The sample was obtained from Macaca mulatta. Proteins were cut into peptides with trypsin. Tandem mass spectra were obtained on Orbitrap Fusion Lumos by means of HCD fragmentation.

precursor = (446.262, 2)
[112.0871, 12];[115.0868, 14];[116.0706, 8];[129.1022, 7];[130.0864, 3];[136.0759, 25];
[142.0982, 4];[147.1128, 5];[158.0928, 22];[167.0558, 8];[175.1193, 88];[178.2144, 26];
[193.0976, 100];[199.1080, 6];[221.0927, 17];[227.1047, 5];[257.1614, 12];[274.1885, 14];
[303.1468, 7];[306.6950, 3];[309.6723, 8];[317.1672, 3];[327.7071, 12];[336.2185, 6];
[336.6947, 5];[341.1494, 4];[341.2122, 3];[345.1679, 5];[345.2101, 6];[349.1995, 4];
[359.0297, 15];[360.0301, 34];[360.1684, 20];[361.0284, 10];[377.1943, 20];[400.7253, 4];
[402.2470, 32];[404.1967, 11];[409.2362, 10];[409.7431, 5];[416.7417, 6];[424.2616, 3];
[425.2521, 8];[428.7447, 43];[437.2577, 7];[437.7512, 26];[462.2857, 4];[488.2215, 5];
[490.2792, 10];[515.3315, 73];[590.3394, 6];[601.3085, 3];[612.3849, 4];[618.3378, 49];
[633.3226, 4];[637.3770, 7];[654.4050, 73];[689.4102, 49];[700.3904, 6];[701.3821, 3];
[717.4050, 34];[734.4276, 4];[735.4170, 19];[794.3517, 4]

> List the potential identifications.
#1 GYRIQVR: 0.90

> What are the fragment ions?
Imm-R-NH3 112.0871; Imm-Y 136.0759; y(1)-NH3 158.0928; y(1) 175.1193; a(2) 193.0976; b(2) 221.0927; y(2)-NH3 257.1614; y(2) 274.1885; b(5)++ 309.6723; y(5)-NH3++ 327.7071; y(5)++ 336.2185; a(3) 349.1995; b(3)-NH3 360.1684; b(3) 377.1943; y(3) 402.2470; y(6)-NH3++ 409.2362; p-H2O++ 437.2577; p-NH3++ 437.7512; a(4) 462.2857; b(4) 490.2792; y(4) 515.3315; a(5) 590.3394; b(5)-NH3 601.3085; b(5) 618.3378; y(5)-NH3 654.4050; a(6) 689.4102; b(6) 717.4050

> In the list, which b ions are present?
b2, b3, b4, b5 and b6.

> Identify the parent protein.
Amine oxidase (AOC3, A0A1D5RHN2), residues 612 to 618; the same sequence is also encoded elsewhere (other genes: 1).

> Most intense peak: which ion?
It is a(2) at m/z 193.0976: the first 2 residues (GY), charge 1+, minus CO.

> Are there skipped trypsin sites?
1 missed, following R3.